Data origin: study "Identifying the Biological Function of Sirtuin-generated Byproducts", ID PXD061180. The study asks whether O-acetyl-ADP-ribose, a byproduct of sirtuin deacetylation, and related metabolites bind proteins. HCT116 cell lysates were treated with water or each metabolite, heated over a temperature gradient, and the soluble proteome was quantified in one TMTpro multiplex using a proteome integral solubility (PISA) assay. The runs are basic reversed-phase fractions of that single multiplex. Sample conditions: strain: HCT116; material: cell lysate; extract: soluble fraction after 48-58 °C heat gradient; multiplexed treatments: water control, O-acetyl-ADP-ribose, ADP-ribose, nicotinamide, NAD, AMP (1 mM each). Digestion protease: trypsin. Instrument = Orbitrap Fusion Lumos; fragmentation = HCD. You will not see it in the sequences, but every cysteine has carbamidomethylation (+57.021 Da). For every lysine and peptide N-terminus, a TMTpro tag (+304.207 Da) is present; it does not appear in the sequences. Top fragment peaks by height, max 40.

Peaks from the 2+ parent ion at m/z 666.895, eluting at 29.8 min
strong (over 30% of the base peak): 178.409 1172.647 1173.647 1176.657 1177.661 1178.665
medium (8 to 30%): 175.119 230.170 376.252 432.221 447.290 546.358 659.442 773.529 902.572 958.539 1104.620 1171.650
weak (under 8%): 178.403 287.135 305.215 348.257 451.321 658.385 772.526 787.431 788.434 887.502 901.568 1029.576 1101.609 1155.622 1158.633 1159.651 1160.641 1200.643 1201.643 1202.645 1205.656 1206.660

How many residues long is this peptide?
The peptide has 9 residues.

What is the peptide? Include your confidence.
AAVLLEQER (99%)

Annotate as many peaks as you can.
* 175.119 = y1
* 287.135 = y2-17
* 305.215 = cleaved tag
* 348.257 = a1
* 376.252 = b1
* 432.221 = y3
* 447.290 = b2
* 546.358 = b3
* 658.385 = precursor-17^2
* 659.442 = b4
* 772.526 = b5
* 787.431 = y6
* 901.568 = b6